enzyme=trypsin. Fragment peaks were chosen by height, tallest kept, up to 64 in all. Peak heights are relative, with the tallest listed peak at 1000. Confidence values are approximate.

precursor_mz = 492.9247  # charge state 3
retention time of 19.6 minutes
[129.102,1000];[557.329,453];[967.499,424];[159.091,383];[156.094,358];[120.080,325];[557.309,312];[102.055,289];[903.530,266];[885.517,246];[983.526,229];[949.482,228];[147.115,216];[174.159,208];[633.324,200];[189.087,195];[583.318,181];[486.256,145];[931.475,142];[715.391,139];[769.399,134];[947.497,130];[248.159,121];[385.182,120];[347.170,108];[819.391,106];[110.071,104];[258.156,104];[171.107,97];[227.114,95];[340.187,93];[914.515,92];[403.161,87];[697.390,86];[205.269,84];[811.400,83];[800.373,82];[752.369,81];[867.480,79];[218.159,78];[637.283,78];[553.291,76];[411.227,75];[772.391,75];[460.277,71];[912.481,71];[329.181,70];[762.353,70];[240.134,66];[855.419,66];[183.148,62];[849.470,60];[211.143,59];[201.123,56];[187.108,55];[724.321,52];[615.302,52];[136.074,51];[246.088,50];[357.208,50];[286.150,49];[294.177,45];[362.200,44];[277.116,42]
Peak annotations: 102.055: Imm-E; 120.080: Imm-F; 129.102: y1-H2O; 147.115: y1; 201.123: y2-NH3; 240.134: b2-H2O; 329.181: y3-H2O; 340.187: b3-NH3; 357.208: b3; 460.277: y4; 486.256: b4; 557.329: y5; 615.302: b5-H2O; 633.324: b5; 697.390: y7-H2O; 715.391: y7; 819.391: b7
Candidate: KEVEFEGTPLEAK
ID confidence: almost certain
Elemental formula: C66H105N15O23
Cleavages seen: 8 of 12
Precursor neutral mass: 1475.752 Da
Order not shown by the fragments: K1-V3, L10-A12